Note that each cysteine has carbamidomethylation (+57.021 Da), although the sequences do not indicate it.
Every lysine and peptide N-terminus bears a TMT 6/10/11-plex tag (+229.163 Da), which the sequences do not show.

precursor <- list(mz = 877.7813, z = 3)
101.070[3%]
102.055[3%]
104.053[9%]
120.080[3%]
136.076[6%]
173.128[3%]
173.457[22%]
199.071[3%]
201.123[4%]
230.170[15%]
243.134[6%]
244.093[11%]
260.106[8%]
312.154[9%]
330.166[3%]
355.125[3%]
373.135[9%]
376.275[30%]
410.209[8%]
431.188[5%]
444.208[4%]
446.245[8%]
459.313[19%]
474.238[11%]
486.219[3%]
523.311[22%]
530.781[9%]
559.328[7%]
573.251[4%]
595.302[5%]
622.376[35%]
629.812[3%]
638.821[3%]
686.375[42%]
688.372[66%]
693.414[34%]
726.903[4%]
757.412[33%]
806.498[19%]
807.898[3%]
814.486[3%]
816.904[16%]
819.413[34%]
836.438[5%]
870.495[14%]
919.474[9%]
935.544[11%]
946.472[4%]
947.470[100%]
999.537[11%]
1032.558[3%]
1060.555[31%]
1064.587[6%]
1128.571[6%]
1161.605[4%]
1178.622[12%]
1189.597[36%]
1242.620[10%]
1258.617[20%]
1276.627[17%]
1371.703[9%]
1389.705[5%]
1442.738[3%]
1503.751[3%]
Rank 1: TDLEMQIESLNEELAYM(ox)K 0.99
Modified residues: oxidation on M17 | Molecular formula: C108[13C]8H189N23[15N]2O39S2 | Precursor error: -0.2 ppm | Observed mass: 2630.322 Da
What each peak is: 376.275 (y1); 523.311 (y2); 686.375 (y3); 757.412 (y4); 870.495 (y5); 999.537 (y6); 1128.571 (y7); 1242.620 (y8); 1442.738 (y10); 446.245 (b2); 559.328 (b3); 688.372 (b4); 819.413 (b5); 947.470 (b6); 1060.555 (b7); 1189.597 (b8); 1276.627 (b9); 1389.705 (b10); 1503.751 (b11); 459.313 (y2-CH4SO); 622.376 (y3-CH4SO); 693.414 (y4-CH4SO); 806.498 (y5-CH4SO); 935.544 (y6-CH4SO); 1064.587 (y7-CH4SO); 1178.622 (y8-CH4SO); 1258.617 (b9-H2O); 1371.703 (b10-H2O); 919.474 (a6); 1032.558 (a7); 1161.605 (a8); 173.128 (SL-CO internal); 201.123 (SL internal); 243.134 (LE internal); 244.093 (NE internal); 260.106 (MQ internal); 312.154 (IES-H2O internal); 330.166 (IES internal); 355.125 (NEE-H2O internal); 373.135 (NEE internal); 444.208 (ESLN internal); 486.219 (LNEE internal); 101.070 (Imm-Q); 102.055 (Imm-E); 104.053 (Imm-M); 136.076 (Imm-Y); 230.170 (intact tag)

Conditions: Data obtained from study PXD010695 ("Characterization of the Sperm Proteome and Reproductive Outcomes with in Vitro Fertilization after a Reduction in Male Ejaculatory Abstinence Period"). organism=Homo sapiens. The sample was digested using trypsin. The instrument in this experiment was Orbitrap Fusion; ions were fragmented by HCD.